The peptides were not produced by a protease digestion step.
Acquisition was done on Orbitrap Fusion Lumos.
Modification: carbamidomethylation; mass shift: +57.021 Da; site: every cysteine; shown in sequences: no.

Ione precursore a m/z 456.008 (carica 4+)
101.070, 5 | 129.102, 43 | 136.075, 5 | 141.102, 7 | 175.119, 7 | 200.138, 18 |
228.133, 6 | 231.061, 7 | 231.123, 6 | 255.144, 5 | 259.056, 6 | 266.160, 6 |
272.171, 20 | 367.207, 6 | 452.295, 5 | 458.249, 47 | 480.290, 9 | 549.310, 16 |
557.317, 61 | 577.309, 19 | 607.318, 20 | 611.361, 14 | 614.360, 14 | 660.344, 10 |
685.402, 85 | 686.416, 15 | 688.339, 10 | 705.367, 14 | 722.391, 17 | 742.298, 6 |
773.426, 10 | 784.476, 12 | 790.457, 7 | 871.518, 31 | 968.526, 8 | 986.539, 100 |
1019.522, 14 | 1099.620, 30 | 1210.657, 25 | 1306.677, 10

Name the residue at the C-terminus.
R = arginine.

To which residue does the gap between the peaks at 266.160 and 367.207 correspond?
The observed gap, 101.047, agrees with the residue mass of threonine (T), 101.048.

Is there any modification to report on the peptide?
No modification to report.

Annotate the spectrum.
986.539 [y8] | 557.317 [y4] | 458.249 [y3] | 871.518 [y7] | 1099.620 [y9] | 1210.657 [y10-NH3] | 272.171 [y2] | 577.309 [b5-NH3] | 200.138 [internal LN-CO] | 722.391 [b6] | 705.367 [b6-NH3] | 1019.522 [b9-H2O] | 784.476 [y6] | 480.290 [b4] | 968.526 [y8-H2O] | 175.119 [y1] | 266.160 [b2] | 228.133 [internal LN] | 367.207 [b3] | 255.144 [y2-NH3] | 101.070 [Imm-Q] | 452.295 [a4]

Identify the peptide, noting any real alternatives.
KHTLNQIDSVKVWPR
Confidence: almost certain, 99%
Competing matches: none close

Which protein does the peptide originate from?
Alpha-2-HS-glycoprotein (AHSG, P12763, Bos taurus), residues 57 to 71.

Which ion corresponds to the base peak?
mz=986.539; ion=y8; description=the last 8 residues (DSVKVWPR), charge 1+